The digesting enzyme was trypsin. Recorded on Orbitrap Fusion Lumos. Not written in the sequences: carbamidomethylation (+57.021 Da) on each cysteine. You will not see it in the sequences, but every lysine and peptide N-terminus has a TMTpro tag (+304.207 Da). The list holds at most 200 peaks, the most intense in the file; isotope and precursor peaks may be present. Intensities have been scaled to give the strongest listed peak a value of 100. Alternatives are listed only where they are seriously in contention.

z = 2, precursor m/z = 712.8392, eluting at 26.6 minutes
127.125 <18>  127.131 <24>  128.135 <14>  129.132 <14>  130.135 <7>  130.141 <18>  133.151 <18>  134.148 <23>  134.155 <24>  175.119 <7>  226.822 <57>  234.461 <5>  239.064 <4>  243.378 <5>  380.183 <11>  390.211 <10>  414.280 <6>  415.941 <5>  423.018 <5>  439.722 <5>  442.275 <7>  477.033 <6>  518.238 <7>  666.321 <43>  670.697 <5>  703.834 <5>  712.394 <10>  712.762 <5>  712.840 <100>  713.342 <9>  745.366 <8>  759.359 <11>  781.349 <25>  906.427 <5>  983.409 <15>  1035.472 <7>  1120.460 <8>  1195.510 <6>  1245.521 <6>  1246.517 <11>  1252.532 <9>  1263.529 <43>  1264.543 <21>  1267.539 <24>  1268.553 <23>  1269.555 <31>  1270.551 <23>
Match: HSDDFEQSR, 99%
Chemical formula: C53[13C]7H90N16[15N]2O22
Error: -1.0 ppm
Share of listed intensity explained: 57%
Bond coverage: 6 of 8
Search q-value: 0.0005
Precursor neutral mass: 1423.664 Da
Order taken from the database: S2-D3, Q7-S8
Peak annotations: reporter (127.125) | reporter (127.131) | reporter (128.135) | reporter (129.132) | reporter (130.135) | reporter (130.141) | reporter (133.151) | reporter (134.148) | reporter (134.155) | y1 (175.119) | b4(2+) (380.183) | y3 (390.211) | a1 (414.280) | b1 (442.275) | b6(2+) (518.238) | y5 (666.321) | p-H2O(2+) (703.834) | p(2+) (712.840) | p(2+) isotope (713.342) | b4 (759.359) | y6 (781.349) | b5 (906.427) | y8 (983.409) | b6 (1035.472)